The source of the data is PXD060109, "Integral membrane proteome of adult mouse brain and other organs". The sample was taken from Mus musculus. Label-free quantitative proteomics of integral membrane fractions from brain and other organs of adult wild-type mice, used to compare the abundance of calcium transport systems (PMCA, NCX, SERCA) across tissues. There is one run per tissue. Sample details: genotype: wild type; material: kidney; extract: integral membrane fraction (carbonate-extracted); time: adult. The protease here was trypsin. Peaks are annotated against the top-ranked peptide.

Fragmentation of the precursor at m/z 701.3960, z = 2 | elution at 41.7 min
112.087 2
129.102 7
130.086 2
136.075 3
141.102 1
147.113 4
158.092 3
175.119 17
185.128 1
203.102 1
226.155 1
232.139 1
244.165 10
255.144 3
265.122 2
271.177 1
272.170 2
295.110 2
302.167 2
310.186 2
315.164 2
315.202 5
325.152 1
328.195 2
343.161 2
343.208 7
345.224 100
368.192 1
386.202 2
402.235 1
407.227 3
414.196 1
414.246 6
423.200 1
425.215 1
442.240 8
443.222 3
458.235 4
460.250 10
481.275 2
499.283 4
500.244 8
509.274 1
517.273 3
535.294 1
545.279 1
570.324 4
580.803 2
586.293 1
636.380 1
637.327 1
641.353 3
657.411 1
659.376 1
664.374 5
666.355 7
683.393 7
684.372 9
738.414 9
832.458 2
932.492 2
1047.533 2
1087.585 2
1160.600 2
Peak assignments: y1 = 147.11, y3 = 315.20, y4 = 402.24, y6 = 570.32, y7 = 641.35, y8 = 738.41, y10 = 932.49, y11 = 1047.53, y12 = 1160.60, y12 2+ = 580.80, b6 = 664.37, b8 = 832.46, b11 = 1087.59, y1-H2O = 129.10, y1-NH3 = 130.09, y10-NH3 2+ = 458.24, b11-H2O 2+ = 535.29, a6 = 636.38
First choice: KLLDGHPAPASPAK, 98%
Modified residues: none
Elemental formula: C63H104N18O18
Monoisotopic mass: 1400.7776 Da
Error: -0.1 ppm
Protein: Transmembrane protein 176B (Tmem176b, Q9R1Q6)
Measured neutral mass: 1400.777 Da